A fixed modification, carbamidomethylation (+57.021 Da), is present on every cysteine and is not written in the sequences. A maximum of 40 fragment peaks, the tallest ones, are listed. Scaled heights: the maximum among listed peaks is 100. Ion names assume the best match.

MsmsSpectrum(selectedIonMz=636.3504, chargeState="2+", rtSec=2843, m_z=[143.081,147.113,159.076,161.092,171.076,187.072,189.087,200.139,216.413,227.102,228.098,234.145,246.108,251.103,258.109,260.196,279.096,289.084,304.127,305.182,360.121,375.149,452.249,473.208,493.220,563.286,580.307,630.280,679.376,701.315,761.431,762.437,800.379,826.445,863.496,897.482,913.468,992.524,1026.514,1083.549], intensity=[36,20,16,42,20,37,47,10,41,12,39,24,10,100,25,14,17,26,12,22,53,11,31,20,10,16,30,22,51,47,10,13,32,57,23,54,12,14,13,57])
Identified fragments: 187.072 b2+ | 580.307 b6-H2O+ | 147.113 y1+ | 159.076 a2+ | 260.196 y2+
Peptide matches:
#1 DAIQAVREELK: good
Chemical formula: C54H94N16O19; Calculated mass: 1270.6881 Da; Error: -1.5 ppm; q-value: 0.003; From protein: Signal recognition particle subunit SRP68 (SRP68, A0A3Q1LNK7); Location: 346-356; Protein's organism: Bos taurus; Residues whose order the peaks leave open: D1-A2, I3-E9
Likely also present: STGEAFVQFASK (2+), giving 189.087 b2+ | 234.145 y2+ | 246.108 b3+ | 305.182 y3+ | 375.149 b4+ | 452.249 y4+ | 679.376 y6+ | 826.445 y7+ | 897.482 y8+ | 1083.549 y10+

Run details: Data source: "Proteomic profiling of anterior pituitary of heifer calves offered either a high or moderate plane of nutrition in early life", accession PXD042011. The biological material was derived from Bos taurus. Recorded for this sample: material: anterior pituitary; time: 21 weeks of age. The protein sample was treated with trypsin for digestion. Spectra were recorded on Q Exactive HF using HCD fragmentation.